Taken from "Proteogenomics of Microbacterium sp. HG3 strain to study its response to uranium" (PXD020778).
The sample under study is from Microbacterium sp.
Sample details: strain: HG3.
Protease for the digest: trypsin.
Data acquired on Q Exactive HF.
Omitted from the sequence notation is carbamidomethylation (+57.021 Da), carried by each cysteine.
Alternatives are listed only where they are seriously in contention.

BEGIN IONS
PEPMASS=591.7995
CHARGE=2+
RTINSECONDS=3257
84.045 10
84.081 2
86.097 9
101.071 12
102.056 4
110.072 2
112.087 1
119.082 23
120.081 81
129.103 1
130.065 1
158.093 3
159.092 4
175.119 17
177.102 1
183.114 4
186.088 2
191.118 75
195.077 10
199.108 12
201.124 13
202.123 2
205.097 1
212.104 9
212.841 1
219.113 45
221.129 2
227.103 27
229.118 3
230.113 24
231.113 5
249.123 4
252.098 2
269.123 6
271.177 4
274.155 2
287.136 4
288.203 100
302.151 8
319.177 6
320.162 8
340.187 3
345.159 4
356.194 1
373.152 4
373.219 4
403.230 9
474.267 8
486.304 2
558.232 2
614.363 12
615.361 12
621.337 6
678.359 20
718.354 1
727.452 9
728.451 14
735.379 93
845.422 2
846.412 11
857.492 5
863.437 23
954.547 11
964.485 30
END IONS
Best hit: AFTQGGFADLR, near certain, 99%
Molecular formula: C53H79N15O16; Intensity explained: 78%; Bond coverage: 9 of 10; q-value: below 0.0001; Residues the ladder does not order: A1-F2
Marked peaks: 175.119 is y1; 288.203 is y2; 403.230 is y3; 474.267 is y4; 621.337 is y5; 678.359 is y6; 735.379 is y7; 863.437 is y8; 964.485 is y9; 219.113 is b2; 320.162 is b3; 158.093 is y1-NH3; 271.177 is y2-NH3; 718.354 is y7-NH3; 845.422 is y8-H2O; 846.412 is y8-NH3; 302.151 is b3-H2O; 191.118 is a2; 177.102 is internal GF-CO; 186.088 is internal QG; 201.124 is internal DL-CO; 205.097 is internal GF; 212.104 is internal TQ-H2O; 221.129 is internal FT-CO; 229.118 is internal DL; 230.113 is internal TQ; 231.113 is internal FT-H2O; 249.123 is internal FT; 269.123 is internal TQG-H2O; 287.136 is internal TQG; 84.045 is immonium Q-NH3; 86.097 is immonium L/I; 101.071 is immonium Q; 112.087 is immonium R-NH3; 120.081 is immonium F